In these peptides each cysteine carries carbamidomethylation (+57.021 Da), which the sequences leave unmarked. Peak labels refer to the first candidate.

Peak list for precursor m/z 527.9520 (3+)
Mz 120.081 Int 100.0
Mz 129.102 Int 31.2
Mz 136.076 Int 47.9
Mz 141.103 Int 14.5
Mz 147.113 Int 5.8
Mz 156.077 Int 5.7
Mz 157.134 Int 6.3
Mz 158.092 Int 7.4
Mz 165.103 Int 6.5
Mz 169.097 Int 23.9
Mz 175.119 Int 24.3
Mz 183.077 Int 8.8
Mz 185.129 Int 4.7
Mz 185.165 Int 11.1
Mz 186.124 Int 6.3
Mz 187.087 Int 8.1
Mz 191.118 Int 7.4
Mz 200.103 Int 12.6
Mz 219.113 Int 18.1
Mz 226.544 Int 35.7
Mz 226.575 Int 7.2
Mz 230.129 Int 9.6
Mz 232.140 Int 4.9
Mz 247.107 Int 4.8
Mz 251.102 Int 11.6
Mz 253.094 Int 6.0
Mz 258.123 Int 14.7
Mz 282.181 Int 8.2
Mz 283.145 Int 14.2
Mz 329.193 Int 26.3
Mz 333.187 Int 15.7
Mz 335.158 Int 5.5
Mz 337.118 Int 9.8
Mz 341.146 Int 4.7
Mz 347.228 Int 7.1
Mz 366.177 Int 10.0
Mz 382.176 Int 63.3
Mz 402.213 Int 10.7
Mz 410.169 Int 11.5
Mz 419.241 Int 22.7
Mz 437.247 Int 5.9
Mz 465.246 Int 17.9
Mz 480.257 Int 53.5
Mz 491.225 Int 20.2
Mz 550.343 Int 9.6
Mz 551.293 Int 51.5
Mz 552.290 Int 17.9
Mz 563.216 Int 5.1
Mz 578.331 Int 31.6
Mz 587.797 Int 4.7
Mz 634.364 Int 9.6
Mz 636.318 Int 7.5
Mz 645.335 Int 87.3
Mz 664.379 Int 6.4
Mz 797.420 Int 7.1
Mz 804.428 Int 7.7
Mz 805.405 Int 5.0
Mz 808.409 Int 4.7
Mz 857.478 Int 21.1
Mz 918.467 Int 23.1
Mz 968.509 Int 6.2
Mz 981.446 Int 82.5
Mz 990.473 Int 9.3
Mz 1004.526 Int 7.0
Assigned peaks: 120.08 (imm. F), 158.09 (y1-NH3), 175.12 (y1), 185.17 (a2), 232.14 (y2), 329.19 (b6-H2O^2+), 333.19 (y3), 341.15 (int. PEN), 366.18 (int. DHI), 465.25 (b4), 480.26 (y4), 551.29 (y5), 578.33 (b5), 664.38 (y6), 804.43 (b7), 918.47 (b8), 1004.53 (y9)
Putative peptide: LVDHIPENLAFTGR
Probability: 99%
Molecular formula: C71H112N20O21; Error: +1.9 ppm; Matched intensity: 35%; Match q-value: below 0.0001; Protein match: SMODS-associated and fused to various effectors domain-containing protein (Ferpe_1557, H9UDN1); Species: Fervidobacterium pennivorans; Observed mass: 1580.834 Da

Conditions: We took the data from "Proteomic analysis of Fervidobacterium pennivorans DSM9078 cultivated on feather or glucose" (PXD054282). The sample analysed here came from Fervidobacterium pennivorans DSM 9078. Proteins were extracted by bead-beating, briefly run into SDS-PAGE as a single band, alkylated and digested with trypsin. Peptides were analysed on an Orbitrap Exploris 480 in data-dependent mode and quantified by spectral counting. The sample was digested using trypsin. Note that the instrument was Orbitrap Exploris 480.